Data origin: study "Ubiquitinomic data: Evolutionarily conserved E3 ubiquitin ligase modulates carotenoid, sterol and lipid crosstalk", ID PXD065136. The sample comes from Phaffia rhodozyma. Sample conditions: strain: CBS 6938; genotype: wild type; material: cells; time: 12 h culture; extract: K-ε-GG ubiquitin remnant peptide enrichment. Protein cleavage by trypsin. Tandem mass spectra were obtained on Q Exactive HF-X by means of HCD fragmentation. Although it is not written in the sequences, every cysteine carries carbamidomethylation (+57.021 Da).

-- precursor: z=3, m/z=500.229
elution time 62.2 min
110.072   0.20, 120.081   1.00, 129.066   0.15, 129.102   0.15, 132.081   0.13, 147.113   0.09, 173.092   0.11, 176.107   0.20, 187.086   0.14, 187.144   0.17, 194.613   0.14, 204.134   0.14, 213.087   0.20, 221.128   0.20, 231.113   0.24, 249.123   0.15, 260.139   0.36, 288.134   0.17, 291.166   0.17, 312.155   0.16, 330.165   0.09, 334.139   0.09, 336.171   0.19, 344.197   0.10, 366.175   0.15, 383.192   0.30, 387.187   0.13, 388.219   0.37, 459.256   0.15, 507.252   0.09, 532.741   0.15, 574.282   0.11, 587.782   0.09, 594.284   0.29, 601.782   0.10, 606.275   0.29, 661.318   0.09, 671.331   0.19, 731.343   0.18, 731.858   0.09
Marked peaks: 507.252 is y5 | 594.284 is y6 | 731.343 is y7 | 366.175 is y7²⁺ | 532.741 is y10²⁺ | 606.275 is y11²⁺ | 288.134 is b2 | 260.139 is a2 | 334.139 is int(FGE) | 110.072 is immonium H | 120.081 is immonium F
Proposed sequence: TWFGEFHSSSSAR [strong, 90%]
Elemental formula: C67H91N19O21
Theoretical neutral mass: 1497.6637 Da
Share of listed intensity explained: 40%
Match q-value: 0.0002
Organism: Phaffia rhodozyma